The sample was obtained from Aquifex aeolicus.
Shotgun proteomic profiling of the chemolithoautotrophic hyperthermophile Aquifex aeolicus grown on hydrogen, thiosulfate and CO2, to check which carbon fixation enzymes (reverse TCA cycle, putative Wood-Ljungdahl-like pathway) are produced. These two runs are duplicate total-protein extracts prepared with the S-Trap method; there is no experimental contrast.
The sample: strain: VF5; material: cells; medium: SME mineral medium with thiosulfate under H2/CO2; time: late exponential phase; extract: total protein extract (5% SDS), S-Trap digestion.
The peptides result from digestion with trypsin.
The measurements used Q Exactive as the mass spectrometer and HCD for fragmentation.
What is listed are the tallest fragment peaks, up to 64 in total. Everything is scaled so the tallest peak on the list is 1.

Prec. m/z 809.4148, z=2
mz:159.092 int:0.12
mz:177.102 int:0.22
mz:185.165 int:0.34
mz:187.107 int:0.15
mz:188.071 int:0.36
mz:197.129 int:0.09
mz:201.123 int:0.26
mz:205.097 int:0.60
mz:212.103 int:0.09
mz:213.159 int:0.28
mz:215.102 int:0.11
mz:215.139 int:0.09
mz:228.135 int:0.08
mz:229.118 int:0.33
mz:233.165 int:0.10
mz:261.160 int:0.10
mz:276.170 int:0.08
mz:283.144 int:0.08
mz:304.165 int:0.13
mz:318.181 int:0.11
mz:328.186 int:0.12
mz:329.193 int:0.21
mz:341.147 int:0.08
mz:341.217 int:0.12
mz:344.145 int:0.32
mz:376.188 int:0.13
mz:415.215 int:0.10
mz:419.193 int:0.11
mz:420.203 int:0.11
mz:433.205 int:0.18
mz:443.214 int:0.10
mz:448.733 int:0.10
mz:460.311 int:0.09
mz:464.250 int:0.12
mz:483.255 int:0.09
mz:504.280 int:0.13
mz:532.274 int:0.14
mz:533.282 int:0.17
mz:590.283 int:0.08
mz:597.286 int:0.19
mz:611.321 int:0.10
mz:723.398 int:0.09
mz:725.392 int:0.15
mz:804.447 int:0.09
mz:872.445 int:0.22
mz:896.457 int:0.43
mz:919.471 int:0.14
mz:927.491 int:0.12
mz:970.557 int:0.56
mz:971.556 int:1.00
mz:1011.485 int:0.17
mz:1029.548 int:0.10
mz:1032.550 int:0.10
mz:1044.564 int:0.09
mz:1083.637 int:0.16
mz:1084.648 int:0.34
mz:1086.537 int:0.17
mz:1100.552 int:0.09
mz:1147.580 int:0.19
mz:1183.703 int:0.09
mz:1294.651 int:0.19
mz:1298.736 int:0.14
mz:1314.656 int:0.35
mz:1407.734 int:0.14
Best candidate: VEDVFKPGDLVDVW (prob. 0.99)
Modifications: none | Formula: C76H112N16O23 | Calculated mass: 1616.8086 Da | Precursor mass error: +4.0 ppm | Matched intensity: 27% | Cleavages seen: 9 of 13 | Protein: Large ribosomal subunit protein uL3 (rplC, O66431) | Stretches of unproven order: V1-E2, K6-G8, D9-L10
Assigned peaks: y1 (205.097), b12 (1314.656), b2 (229.118), b3 (344.145), a2 (201.123), b8 (872.445), int. PGDLVD (597.286), y2 (304.165), immonium W (159.092), int. DLV (328.186), y3 (419.193), a4 (415.215), b4 (443.214), b10 (1100.552), b5 (590.283)